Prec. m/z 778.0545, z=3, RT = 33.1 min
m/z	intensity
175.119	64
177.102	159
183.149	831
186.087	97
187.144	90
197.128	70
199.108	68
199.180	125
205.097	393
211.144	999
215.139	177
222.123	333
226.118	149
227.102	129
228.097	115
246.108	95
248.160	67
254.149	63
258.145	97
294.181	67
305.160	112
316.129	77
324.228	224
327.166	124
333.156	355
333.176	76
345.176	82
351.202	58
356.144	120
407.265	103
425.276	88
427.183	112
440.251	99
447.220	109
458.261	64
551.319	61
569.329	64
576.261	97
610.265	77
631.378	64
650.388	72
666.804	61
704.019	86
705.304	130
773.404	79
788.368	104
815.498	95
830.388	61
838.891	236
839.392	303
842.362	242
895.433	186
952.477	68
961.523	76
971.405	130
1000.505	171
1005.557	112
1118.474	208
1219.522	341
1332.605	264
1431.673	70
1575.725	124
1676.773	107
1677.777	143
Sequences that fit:
#1 FGQPLITGSVLTFEHEENGEK [99%]
Monoisotopic mass: 2331.1383 Da; Error: +1.4 ppm; Matched intensity: 74%; Bonds covered: 15 of 20; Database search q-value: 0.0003; Order taken from the database: F1-G2, P4-L5, G8-S9, G19-K21
Labelled peaks:
333.176 → y3
447.220 → y4
576.261 → y5
705.304 → y6
842.362 → y7
971.405 → y8
1118.474 → y9
1219.522 → y10
610.265 → y10²⁺
1332.605 → y11
666.804 → y11²⁺
1431.673 → y12
1575.725 → y14
788.368 → y14²⁺
1676.773 → y15
838.891 → y15²⁺
895.433 → y16²⁺
205.097 → b2
333.156 → b3
258.145 → y2-H2O
316.129 → b3-NH3
177.102 → a2
305.160 → a3
183.149 → int(PL-CO)
186.087 → int(GQ)
187.144 → int(IT-CO)
197.128 → int(IT-H2O)
211.144 → int(PL)
215.139 → int(IT)
226.118 → int(QP)
228.097 → int(TGS-H2O)
246.108 → int(TGS)
324.228 → int(PLI)
345.176 → int(TGSV)
425.276 → int(PLIT)
569.329 → int(PLITGS)
839.392 → y15²⁺ 13C
1677.777 → y15 13C

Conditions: Digestion was done with trypsin. Instrument and fragmentation method: Q Exactive, HCD.